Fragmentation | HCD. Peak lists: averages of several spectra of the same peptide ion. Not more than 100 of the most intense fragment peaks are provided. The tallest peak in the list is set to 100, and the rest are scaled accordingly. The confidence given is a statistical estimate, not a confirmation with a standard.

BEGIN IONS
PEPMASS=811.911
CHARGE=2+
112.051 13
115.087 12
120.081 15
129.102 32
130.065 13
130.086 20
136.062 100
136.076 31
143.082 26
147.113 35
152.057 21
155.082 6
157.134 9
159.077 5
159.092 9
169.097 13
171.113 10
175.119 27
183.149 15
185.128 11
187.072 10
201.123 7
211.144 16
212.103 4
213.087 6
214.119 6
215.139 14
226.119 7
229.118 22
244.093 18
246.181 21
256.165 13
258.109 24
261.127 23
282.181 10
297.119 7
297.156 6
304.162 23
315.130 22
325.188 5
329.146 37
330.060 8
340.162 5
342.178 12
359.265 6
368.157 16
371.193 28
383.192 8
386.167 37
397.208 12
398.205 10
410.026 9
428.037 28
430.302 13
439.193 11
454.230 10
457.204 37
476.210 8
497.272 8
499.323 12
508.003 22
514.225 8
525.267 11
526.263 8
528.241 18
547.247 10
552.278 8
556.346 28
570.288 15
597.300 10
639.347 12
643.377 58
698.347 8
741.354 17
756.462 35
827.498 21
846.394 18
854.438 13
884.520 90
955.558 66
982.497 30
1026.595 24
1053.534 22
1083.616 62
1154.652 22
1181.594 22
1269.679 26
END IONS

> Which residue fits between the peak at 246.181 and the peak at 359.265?
The difference is 113.084, which corresponds to leucine or isoleucine (L/I), residue mass 113.084.

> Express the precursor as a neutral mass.
Evaluating 2 × (m/z − 1.00728) gives 1621.807 Da.

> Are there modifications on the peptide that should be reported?
Yes, this peptide has phosphorylation on S14.

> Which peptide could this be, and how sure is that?
- AAIDAGAAGAISGS[Phospho]AIVK, high, 99%

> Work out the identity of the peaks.
  884.520 y10-H3PO4+
  955.558 y11-H3PO4+
  1083.616 y13-H3PO4+
  643.377 y7-H3PO4+
  147.113 y1+
  756.462 y8-H3PO4+
  129.102 y1-H2O+
  982.497 y10+
  556.346 y6-H3PO4+
  371.193 b4+
  143.082 b2+
  1269.679 y15-H3PO4+
  1026.595 y12-H3PO4+
  1154.652 y14-H3PO4+
  1181.594 y13+
  229.118 int(ID)
  315.130 int(DAGA)
  1053.534 y11+
  827.498 y9-H3PO4+
  246.181 y2+
  130.086 y1-NH3+
  244.093 int(DAG)
  741.354 y7+
  570.288 b7+
  430.302 y4+
  854.438 y8+
  256.165 b3+
  115.087 a2+
  499.323 y5-H3PO4+
  185.128 int(AI)
  597.300 y5+
  187.072 int(DA)
  157.134 int(AI-CO)
  552.278 b7-H2O+
  698.347 b9+
  201.123 int(IS)
  359.265 y3+
  159.077 int(DA-CO)

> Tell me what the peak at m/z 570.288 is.
The signal at m/z 570.288 is annotated b7+: the first 7 residues (AAIDAGA), charge 1+.

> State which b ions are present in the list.
b2, b3, b4, b7 and b9.

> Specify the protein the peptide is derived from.
Tryptophan synthase alpha chain (trpA, P0A877), residues 222 to 239.